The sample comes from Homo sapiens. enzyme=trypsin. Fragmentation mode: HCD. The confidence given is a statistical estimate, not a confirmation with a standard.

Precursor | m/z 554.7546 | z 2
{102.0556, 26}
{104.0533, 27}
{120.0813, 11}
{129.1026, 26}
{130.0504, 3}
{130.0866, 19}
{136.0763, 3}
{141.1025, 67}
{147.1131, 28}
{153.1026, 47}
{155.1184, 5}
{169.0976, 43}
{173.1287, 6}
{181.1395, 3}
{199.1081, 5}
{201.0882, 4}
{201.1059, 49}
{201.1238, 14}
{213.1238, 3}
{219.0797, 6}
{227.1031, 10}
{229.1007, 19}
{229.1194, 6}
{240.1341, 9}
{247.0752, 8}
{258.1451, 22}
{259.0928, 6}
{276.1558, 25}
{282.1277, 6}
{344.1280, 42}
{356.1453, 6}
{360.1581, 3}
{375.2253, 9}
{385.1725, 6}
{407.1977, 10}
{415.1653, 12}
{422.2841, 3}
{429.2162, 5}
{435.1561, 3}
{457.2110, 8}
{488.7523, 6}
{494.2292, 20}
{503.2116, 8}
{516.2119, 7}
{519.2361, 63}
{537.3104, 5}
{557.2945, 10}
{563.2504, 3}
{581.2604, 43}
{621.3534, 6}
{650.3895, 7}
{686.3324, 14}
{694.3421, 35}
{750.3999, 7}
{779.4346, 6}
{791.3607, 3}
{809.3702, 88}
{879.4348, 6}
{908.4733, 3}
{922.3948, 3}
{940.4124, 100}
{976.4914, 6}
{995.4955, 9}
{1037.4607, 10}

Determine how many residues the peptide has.
It has 10 residues.

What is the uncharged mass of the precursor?
Applying (m/z − 1.00728) × 2 yields 1107.495 Da.

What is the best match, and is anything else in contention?
APMDISSMEK (0.99)

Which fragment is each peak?
  102.06 E immonium
  104.05 M immonium
  129.10 y1-H2O+
  130.09 y1-NH3+
  141.10 a2+
  147.11 y1+
  169.10 b2+
  173.13 int. IS-CO
  201.11 int. PM-CO
  201.12 int. IS
  219.08 int. SM
  229.10 int. PM
  229.12 int. DI
  247.08 int. MD
  258.15 y2-H2O+
  276.16 y2+
  282.13 b3-H2O+
  344.13 int. PMD
  360.16 int. MDI
  407.20 y3+
  415.17 b4+
  435.16 int. SSME
  457.21 int. PMDI
  494.23 y4+
  519.24 y9++
  563.25 y5-H2O+
  581.26 y5+
  694.34 y6+
  791.36 y7-H2O+
  809.37 y7+
  922.39 y8-H2O+
  940.41 y8+
  1037.46 y9+

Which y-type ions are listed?
y1, y2, y3, y4, y5, y6, y7, y8 and y9.